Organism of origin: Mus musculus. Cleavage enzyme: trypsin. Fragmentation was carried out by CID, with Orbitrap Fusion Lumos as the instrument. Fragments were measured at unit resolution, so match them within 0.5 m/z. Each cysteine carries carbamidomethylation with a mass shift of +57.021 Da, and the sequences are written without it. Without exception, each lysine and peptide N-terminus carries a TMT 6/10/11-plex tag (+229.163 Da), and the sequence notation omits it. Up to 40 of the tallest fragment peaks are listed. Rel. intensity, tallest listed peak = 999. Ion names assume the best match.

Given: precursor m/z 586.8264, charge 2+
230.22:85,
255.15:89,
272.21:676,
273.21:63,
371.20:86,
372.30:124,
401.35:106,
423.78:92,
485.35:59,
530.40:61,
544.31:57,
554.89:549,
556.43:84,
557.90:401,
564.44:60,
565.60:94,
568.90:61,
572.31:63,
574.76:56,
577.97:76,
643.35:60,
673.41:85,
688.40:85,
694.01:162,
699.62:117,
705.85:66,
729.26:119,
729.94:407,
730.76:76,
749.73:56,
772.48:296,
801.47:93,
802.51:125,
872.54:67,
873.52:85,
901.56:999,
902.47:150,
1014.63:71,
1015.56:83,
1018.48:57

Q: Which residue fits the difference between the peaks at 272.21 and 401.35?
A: Measured gap 129.14 versus residue mass 129.04: a match to glutamate (E).

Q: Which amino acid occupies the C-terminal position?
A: R = arginine.

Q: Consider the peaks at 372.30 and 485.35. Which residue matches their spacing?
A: Gap: 113.05 | Match: leucine or isoleucine (L/I) | Residue mass: 113.08

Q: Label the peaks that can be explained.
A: {"y2 +PR": 272.21, "y3 +E": 401.35, "y4 +E": 530.40, "y6 +AS": 688.40, "y7 +L": 801.47, "y8 +A": 872.54, "b2 +AA": 372.30, "b3 +L": 485.35, "b4 +A": 556.43, "b5 +S": 643.35, "b6 +E": 772.48, "b7 +E": 901.56, "y2-NH3": 255.15, "a7": 873.52, "parent-H2O²⁺": 577.97, "b7 13C": 902.47}

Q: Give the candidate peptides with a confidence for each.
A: AALASEEPR
Certainty: 0.99
Other candidates: -

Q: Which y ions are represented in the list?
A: y2, y3, y4, y6, y7 and y8.